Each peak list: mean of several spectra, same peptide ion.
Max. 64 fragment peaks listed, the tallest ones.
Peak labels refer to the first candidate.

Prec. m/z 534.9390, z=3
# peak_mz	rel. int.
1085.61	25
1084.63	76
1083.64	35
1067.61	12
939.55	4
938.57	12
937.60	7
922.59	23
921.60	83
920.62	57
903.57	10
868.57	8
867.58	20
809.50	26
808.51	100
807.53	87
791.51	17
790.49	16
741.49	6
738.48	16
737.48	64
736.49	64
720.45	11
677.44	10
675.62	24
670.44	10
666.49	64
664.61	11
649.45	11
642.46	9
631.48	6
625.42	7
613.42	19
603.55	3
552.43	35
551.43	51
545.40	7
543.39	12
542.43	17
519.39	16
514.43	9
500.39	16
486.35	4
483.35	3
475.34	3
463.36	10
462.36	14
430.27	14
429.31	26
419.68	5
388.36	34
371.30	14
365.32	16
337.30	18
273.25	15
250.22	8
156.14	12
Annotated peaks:
m/z 388.36: y3+ +NVR
m/z 551.43: y4+ +Y
m/z 666.49: y5+ +N[+0.9840]
m/z 737.48: y6+ +A
m/z 808.51: y7+ +A
m/z 921.60: y8+ +L
m/z 1084.63: y9+ +Y
m/z 675.62: y12++ +GAH
m/z 519.39: b6+
m/z 937.60: b10+
m/z 371.30: y3-NH3+
m/z 649.45: y5-NH3+
m/z 720.45: y6-NH3+
m/z 791.51: y7-NH3+
m/z 1067.61: y9-NH3+
m/z 738.48: y6+ isotope
m/z 809.50: y7+ isotope
m/z 922.59: y8+ isotope
m/z 1085.61: y9+ isotope
Ranking:
  GPVGAHYLAAN[+0.9840]YNVR | secure
Mods: deamidation on N11; Chemical formula: C72H107N21O21; Theoretical neutral mass: 1601.7950 Da; Backbone bonds with an ion: 8 of 14

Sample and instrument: The sample was obtained from Zea mays. These are HCD spectra. The fragment scans are low resolution (about ±0.5 m/z).